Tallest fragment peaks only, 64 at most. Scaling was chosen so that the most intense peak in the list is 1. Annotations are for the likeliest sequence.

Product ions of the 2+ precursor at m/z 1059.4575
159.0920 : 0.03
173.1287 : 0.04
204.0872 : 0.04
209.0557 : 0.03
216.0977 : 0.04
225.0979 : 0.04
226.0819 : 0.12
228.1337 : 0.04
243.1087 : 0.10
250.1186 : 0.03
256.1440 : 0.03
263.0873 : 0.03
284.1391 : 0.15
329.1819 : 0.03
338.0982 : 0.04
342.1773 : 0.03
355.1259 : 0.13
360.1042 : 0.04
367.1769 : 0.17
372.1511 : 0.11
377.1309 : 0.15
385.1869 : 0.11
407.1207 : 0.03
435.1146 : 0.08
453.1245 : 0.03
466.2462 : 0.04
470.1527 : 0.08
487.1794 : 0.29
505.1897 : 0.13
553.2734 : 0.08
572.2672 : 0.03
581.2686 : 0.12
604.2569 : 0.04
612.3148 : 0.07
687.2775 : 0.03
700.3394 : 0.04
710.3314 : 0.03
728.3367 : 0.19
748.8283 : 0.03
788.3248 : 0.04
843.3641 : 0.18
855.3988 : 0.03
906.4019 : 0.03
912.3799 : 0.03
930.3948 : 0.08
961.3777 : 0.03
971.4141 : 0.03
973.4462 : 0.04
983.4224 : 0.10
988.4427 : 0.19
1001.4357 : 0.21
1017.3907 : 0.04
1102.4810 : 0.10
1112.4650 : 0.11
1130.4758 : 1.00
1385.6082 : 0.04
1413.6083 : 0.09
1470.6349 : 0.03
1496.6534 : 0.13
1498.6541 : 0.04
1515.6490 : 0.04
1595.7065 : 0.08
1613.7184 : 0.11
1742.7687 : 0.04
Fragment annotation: 263.0873 [y2], 377.1309 [y3], 505.1897 [y4], 604.2569 [y5], 988.4427 [y8], 228.1337 [b3], 581.2686 [b6], 728.3367 [b7], 843.3641 [b8], 930.3948 [b9], 1001.4357 [b10], 1130.4758 [b11], 1413.6083 [b13], 1613.7184 [b15], 360.1042 [y3-NH3], 487.1794 [y4-H2O], 971.4141 [y8-NH3], 710.3314 [b7-H2O], 912.3799 [b9-H2O], 983.4224 [b10-H2O], 1112.4650 [b11-H2O], 1496.6534 [b14-H2O], 748.8283 [b14-H2O++], 1595.7065 [b15-H2O], 553.2734 [a6], 700.3394 [a7], 1102.4810 [a11], 1385.6082 [a13], 243.1087 [internal QN], 256.1440 [internal PW-CO], 284.1391 [internal PW], 329.1819 [internal TVQ], 342.1773 [internal VQN], 367.1769 [internal PWT-H2O], 372.1511 [internal QNE], 385.1869 [internal PWT], 612.3148 [internal PWTVQ], 159.0920 [imm W]
Call: IGGDTHFDSAEPWTVQNED, near certain
Mods: none | Theoretical neutral mass: 2116.8974 Da | Explained intensity: 80% | Bond coverage: 12 of 18 | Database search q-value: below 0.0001

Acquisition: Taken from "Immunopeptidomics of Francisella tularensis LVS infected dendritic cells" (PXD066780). Proteolytic digestion was not part of the sample preparation. The experiment used Q Exactive as its mass spectrometer.